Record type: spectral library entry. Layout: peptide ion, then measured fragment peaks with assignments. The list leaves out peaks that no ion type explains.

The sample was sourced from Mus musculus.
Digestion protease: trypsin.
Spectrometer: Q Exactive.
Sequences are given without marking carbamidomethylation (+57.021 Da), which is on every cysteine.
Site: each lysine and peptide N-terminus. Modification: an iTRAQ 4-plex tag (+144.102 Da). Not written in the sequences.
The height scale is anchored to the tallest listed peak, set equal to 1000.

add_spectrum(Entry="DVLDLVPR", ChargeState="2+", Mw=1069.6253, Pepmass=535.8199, peaks=[(145.108, 152, "cleaved tag"), (158.092, 74, "y1-NH3"), (175.119, 241, "y1"), (255.145, 399, "y2-NH3"), (260.136, 1000, "b1"), (272.171, 279, "y2"), (328.186, 55, "int. VLD"), (331.210, 96, "a2"), (359.204, 241, "b2"), (371.240, 65, "y3"), (444.294, 63, "a3"), (472.288, 136, "b3"), (484.324, 780, "y4"), (587.316, 622, "b4"), (599.349, 274, "y5"), (700.401, 187, "b5"), (712.436, 319, "y6"), (811.504, 372, "y7")])
Confidence in the match: 99%